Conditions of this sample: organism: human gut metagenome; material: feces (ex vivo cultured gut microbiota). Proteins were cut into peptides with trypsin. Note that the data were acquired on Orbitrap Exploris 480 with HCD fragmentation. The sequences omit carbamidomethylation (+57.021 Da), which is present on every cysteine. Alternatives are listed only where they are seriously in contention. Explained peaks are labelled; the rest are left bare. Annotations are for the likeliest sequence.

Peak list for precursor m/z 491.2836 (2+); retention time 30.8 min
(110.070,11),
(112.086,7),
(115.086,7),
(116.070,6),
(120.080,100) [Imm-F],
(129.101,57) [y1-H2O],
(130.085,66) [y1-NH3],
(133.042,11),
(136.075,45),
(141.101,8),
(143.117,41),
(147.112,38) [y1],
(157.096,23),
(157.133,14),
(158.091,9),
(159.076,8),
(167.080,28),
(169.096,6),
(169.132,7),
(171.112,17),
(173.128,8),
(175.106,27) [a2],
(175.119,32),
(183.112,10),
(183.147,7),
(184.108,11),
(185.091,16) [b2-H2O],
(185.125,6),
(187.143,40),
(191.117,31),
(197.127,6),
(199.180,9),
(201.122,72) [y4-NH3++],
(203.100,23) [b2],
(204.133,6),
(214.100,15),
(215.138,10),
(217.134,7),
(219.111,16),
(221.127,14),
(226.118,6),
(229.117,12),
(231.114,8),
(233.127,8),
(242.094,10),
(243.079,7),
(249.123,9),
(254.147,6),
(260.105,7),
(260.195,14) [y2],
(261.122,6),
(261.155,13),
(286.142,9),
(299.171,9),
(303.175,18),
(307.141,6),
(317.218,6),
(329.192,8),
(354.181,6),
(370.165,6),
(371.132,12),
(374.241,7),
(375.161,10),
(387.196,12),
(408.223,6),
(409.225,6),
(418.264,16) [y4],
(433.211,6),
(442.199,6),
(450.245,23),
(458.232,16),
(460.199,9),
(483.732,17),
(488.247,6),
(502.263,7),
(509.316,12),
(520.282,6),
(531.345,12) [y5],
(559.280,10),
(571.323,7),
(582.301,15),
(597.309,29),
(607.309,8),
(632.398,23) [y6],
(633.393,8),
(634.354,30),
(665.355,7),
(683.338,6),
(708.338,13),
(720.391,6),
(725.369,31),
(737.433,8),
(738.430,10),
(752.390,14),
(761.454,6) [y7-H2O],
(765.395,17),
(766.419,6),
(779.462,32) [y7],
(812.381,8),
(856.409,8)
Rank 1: TTFTIGTIK (99%)
Mods: none
Mass error: -1.6 ppm
Matched intensity: 33%
Probable second peptide in the scan: AFMPYGGIK, charge 2, m/z 492.25; its peaks: 219.111 b2, 317.218 y3, 374.241 y4, 634.354 y6, 765.395 y7